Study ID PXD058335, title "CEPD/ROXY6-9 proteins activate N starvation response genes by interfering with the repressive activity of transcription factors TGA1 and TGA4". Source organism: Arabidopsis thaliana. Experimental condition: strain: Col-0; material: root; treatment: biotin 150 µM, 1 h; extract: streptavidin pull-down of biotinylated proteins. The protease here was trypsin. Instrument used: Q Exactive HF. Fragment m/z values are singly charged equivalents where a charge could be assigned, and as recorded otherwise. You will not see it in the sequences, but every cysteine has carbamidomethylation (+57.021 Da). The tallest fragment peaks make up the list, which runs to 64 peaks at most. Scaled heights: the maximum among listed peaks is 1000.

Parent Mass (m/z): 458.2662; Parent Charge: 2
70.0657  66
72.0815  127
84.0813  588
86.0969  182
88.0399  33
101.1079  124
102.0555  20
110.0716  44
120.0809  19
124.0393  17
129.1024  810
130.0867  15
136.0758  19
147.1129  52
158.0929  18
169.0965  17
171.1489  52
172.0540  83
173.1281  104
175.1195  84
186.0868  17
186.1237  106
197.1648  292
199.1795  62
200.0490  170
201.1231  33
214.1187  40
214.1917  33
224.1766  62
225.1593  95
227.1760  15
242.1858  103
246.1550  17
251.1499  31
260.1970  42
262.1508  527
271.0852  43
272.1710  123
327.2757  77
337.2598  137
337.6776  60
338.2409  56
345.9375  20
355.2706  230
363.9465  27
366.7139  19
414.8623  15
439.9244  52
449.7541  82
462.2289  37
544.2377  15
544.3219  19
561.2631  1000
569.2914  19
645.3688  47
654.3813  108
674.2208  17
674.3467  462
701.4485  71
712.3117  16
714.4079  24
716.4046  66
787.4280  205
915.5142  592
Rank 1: KLLPSDSR, probability 99%
Molecular formula: C39H70N12O13; Precursor error: -0.7 ppm; Explained intensity: 57%; Cleavages seen: 5 of 7; Protein match: Oxysterol-binding protein-related protein 3B (ORP3B, Q9SR33); Species: Arabidopsis thaliana; Precursor neutral mass: 914.518 Da; Order taken from the database: P4-D6
Fragment matches:
561.2631	y5
84.0813	Imm-K-NH3
262.1508	y2
674.3467	y6
355.2706	b3
787.4280	y7
86.0969	Imm-L/I
337.2598	b3-H2O
101.1079	a1
654.3813	b6
242.1858	b2
225.1593	b2-NH3
175.1195	y1
449.7541	parent-NH3(2+)
327.2757	a3
70.0657	Imm-P
224.1766	b2-H2O
199.1795	int. LL-CO
337.6776	y6(2+)
338.2409	b3-NH3
214.1917	a2
88.0399	Imm-D
158.0929	y1-NH3
544.2377	y5-NH3
227.1760	int. LL